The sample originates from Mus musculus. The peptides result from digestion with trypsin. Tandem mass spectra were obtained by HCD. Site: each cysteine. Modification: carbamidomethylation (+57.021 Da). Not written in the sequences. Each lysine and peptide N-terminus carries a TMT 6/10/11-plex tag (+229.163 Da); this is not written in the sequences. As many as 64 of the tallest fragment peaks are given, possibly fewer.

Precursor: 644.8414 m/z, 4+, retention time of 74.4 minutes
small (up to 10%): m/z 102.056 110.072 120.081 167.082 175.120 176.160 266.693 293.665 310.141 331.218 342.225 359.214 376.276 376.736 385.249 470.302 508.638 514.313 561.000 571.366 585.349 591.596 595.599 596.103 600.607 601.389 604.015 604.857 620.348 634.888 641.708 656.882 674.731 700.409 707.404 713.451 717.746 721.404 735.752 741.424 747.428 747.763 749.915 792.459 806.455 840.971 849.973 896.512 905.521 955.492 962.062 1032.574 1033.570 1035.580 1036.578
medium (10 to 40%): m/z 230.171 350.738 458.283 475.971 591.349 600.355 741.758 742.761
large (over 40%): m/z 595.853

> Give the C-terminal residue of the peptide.
Residue: arginine (R).

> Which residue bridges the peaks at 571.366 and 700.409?
A difference of 129.043 is observed; it matches glutamate (E), residue mass 129.043.

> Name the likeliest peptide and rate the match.
1) EVIEAS(ph)DKEGLS(ph)PAKR (prob. 99%)

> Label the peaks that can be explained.
102.056 -> Imm-E; 175.120 -> y1; 230.171 -> intact tag; 266.693 -> y2(2+); 331.218 -> a1; 342.225 -> y4-17(2+); 350.738 -> y4(2+); 359.214 -> b1; 385.249 -> y5-98(2+); 458.283 -> b2; 470.302 -> y7-98(2+); 571.366 -> b3; 620.348 -> prec-98(4+); 656.882 -> b8-98(2+); 700.409 -> b4; 713.451 -> y9-98(2+); 721.404 -> b9-98(2+); 749.915 -> b10-98(2+); 806.455 -> b11-98(2+); 955.492 -> b7-98

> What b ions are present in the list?
b1, b2, b3 and b4.